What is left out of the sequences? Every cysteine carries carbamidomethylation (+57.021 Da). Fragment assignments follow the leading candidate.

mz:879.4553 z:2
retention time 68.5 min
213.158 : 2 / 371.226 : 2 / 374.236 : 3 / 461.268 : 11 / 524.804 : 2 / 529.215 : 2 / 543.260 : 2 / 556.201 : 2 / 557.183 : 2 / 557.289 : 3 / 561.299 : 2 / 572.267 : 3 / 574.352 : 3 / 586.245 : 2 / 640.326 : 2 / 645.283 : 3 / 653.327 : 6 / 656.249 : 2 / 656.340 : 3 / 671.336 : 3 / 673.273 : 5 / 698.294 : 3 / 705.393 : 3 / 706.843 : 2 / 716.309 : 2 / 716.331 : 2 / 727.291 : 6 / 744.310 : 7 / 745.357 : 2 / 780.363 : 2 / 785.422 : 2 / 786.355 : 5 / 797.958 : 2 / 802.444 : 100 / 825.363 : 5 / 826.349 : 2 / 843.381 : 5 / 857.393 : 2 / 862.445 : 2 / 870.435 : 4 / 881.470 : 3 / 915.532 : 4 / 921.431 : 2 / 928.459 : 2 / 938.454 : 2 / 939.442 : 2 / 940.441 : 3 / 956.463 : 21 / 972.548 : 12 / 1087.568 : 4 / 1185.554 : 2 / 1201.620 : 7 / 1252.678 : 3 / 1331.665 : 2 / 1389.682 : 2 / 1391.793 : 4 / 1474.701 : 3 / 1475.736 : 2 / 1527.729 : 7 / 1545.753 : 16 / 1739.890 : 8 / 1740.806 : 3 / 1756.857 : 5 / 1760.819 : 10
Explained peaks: b2 at 213.158, b4 at 371.226, y3 at 374.236, y4 at 461.268, internal PMISN at 543.260, b6 at 557.289, y5 at 574.352, b7-H2O at 653.327, internal PMISNI at 656.340, b7 at 671.336, y6 at 705.393, y7-NH3 at 785.422, b8 at 786.355, y7 at 802.444, b9-H2O at 825.363, b9-NH3 at 826.349, b9 at 843.381, parent-H2O++ at 870.435, y8 at 915.532, b10-H2O at 938.454, b10-NH3 at 939.442, b10 at 956.463, y9 at 972.548, y10 at 1087.568, y11 at 1201.620, y14 at 1474.701, y15-H2O at 1527.729, y15 at 1545.753
Proposed peptide: VLASGENDGIPMISNIK
Est. probability: 99%
Molecular formula: C75H128N20O26S | Precursor mass error: -3.9 ppm | Explained intensity: 69% | Cleavages seen: 12 of 16 | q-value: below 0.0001 | Protein match: Phosphatidylcholine-sterol acyltransferase (lcat, A0A8D0DI92) | Protein positions: 245-261 | Order taken from the database: V1-L2, G5-E6, N15-K17

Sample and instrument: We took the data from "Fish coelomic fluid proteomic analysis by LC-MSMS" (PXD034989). Proteins were digested with trypsin. Source instrument: timsTOF Pro.